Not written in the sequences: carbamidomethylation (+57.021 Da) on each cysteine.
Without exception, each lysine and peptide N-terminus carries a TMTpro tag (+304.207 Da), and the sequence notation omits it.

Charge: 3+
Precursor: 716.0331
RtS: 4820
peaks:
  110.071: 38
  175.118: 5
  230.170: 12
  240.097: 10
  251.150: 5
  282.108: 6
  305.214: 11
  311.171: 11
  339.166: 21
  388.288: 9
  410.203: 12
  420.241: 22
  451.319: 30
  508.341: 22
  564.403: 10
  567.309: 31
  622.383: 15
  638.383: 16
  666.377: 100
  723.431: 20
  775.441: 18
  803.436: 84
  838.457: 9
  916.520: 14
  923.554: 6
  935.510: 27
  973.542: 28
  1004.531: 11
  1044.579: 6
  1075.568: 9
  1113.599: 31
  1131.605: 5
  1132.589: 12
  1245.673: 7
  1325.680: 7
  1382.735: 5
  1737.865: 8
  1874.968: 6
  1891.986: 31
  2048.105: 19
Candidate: DFVHLGAS(ph)PDTNGK
Certainty: 0.99
Could also be: none in contention
Modifications: phosphorylation on S8
Chemical formula: C79[13C]14H147N20[15N]4O31P
Calculated mass: 2145.0753 Da
Error: +1.0 ppm
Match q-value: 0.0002
Source protein: Interferon regulatory factor 3 (Irf3, P70671)
Residues: 116-129
Explained peaks:
| m/z | ion |
|---|---|
| 451.319 | y1 +K |
| 508.341 | y2 +G |
| 622.383 | y3 +N |
| 723.431 | y4 +T |
| 838.457 | y5 +D |
| 935.510 | y6 +P |
| 420.241 | b1 +D |
| 567.309 | b2 +F |
| 666.377 | b3 +V |
| 803.436 | b4 +H |
| 916.520 | b5 +L |
| 973.542 | b6 +G |
| 1044.579 | b7 +A |
| 1004.531 | y7-H3PO4 |
| 1075.568 | y8-H3PO4 |
| 1132.589 | y9-H3PO4 |
| 1245.673 | y10-H3PO4 |
| 1382.735 | y11-H3PO4 |
| 1113.599 | b8-H3PO4 |
| 1325.680 | b10-H3PO4 |
| 638.383 | a3 |
| 775.441 | a4 |
| 251.150 | HL internal |
| 110.071 | imm. H |
| 305.214 | intact tag |

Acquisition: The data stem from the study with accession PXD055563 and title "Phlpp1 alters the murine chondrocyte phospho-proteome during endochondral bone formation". The origin of the sample is Mus musculus. Peptides were generated by digestion with trypsin. These spectra were measured on Orbitrap Fusion Lumos.